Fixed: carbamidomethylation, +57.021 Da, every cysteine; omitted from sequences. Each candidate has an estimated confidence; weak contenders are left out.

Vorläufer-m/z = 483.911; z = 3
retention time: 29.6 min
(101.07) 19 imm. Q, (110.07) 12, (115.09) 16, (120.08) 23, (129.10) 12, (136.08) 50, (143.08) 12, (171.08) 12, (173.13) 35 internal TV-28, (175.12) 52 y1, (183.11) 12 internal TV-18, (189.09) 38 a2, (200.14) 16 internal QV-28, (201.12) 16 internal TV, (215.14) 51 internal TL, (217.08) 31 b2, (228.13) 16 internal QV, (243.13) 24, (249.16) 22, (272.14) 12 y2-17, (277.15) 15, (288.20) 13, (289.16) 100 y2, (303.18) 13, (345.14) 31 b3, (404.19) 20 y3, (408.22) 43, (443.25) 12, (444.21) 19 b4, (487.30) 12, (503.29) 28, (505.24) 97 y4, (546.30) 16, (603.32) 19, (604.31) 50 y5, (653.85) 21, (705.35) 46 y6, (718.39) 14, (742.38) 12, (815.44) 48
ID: SEQVSTLTVTDNR
Probability correct: 99%
Mods: none; Chemical formula: C58H100N18O25; Calculated monoisotopic mass: 1448.7107 Da; Explained intensity: 60%; Bond coverage: 9 of 12; Residues the ladder does not order: S1-E2, S5-L7

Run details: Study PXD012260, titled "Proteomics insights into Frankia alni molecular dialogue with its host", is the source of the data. The sample derives from Frankia alni ACN14a. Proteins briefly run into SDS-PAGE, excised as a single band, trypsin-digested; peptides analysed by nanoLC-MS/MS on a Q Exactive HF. Protease: trypsin.